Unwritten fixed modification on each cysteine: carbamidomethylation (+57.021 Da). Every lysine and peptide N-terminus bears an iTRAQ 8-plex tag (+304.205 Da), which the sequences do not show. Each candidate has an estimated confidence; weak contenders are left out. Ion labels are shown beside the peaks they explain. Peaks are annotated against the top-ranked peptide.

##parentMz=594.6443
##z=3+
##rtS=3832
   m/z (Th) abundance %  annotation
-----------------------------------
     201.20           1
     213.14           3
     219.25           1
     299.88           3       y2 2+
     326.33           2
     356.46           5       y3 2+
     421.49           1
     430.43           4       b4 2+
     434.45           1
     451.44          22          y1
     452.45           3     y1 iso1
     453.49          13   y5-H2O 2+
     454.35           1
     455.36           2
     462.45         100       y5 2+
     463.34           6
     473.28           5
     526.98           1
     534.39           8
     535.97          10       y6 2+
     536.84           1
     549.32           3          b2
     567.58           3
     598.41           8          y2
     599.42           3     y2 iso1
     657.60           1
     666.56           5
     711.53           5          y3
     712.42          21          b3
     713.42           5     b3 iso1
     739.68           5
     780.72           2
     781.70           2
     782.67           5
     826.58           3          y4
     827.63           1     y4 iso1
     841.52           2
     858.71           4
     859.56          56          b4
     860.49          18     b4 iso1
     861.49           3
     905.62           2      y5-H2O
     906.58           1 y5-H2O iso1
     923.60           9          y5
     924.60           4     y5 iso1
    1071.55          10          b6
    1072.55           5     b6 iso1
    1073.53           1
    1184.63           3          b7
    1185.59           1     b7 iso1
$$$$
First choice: EDYFPDLM(ox)K - 99%
Calculated monoisotopic mass: 1780.9167 Da | Mass error: -3.2 ppm | Precursor neutral mass: 1780.911 Da | Residues the ladder does not order: E1-D2

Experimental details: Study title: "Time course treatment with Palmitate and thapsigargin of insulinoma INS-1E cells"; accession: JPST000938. The sample material stems from Rattus rattus. Conditions of this sample: material: INS-1E insulinoma cells; strain: INS-1E. The digesting enzyme was trypsin. Spectra were acquired by CID fragmentation; the instrument was LTQ Orbitrap Velos. Fragment m/z values are accurate only to about 0.5.